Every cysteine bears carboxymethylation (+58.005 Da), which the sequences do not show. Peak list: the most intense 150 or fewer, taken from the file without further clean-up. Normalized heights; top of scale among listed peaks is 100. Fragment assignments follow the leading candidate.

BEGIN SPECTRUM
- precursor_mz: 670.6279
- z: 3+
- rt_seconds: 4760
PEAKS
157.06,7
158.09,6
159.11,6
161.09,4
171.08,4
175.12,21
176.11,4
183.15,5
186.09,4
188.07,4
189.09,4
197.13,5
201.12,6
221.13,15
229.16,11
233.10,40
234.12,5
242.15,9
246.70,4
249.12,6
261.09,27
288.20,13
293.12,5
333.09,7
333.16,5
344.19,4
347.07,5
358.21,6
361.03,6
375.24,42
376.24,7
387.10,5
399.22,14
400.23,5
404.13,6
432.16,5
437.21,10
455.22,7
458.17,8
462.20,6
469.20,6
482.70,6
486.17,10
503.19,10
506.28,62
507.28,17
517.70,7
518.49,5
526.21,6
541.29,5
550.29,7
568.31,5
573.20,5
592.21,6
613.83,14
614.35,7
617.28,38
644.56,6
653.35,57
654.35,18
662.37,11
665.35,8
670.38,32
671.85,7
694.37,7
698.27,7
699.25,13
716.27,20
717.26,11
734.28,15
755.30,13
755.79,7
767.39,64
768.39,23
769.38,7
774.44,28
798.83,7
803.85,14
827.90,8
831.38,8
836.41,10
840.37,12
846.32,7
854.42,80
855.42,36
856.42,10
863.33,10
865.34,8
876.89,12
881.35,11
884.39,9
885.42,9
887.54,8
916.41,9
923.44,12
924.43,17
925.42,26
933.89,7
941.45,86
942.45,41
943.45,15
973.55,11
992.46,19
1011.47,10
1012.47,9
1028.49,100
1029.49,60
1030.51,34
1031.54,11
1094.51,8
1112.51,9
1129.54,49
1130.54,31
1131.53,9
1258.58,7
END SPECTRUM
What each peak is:
| m/z | ion |
|---|---|
| 175.12 | y1 +R |
| 288.20 | y2 +I |
| 375.24 | y3 +S |
| 506.28 | y4 +M |
| 653.35 | y5 +F |
| 767.39 | y6 +N |
| 854.42 | y7 +S |
| 941.45 | y8 +S |
| 1028.49 | y9 +S |
| 1129.54 | y10 +T |
| 261.09 | b2 +VC |
| 432.16 | b4 +NG |
| 503.19 | b5 +A |
| 734.28 | b8 +SGS |
| 881.35 | b9 +F |
| 158.09 | y1-NH3 |
| 358.21 | y3-NH3 |
| 836.41 | y7-H2O |
| 923.44 | y8-H2O |
| 924.43 | y8-NH3 |
| 1112.51 | y10-NH3 |
| 1258.58 | y11-H2O |
| 486.17 | b5-NH3 |
| 573.20 | b6-NH3 |
| 716.27 | b8-H2O |
| 863.33 | b9-H2O |
| 233.10 | a2 |
| 161.09 | internal-TS-CO |
| 171.08 | internal-TS-H2O |
| 189.09 | internal-TS |
| 201.12 | internal-SI |
| 221.13 | internal-FT-CO |
| 249.12 | internal-FT |
| 333.09 | internal-CNG |
| 404.13 | internal-CNGA |
| 376.24 | y3 M+1 |
| 507.28 | y4 M+1 |
| 654.35 | y5 M+1 |
| 768.39 | y6 M+1 |
| 855.42 | y7 M+1 |
| 942.45 | y8 M+1 |
| 943.45 | y8 M+2 |
| 1029.49 | y9 M+1 |
| 1130.54 | y10 M+1 |
Ranking: {"VCNGASGSFTSSSNFMSIR": "99%"}
Chemical formula: C82H128N24O31S2
Theoretical neutral mass: 2008.8619 Da
Precursor error: -0.0 ppm
Share of listed intensity explained: 62%
Backbone bonds with an ion: 14 of 18
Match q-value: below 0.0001
Residues the ladder does not order: V1-C2, N3-G4, S6-S8

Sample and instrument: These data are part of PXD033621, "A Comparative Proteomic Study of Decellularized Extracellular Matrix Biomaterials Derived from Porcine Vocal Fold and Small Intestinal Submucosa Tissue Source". The sample was sourced from Sus scrofa. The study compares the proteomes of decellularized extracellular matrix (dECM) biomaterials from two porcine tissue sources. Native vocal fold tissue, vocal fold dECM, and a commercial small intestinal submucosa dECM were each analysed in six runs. Experimental condition: material: vocal fold; treatment: decellularized. Proteolytic enzyme: trypsin. Instrument | Orbitrap Fusion.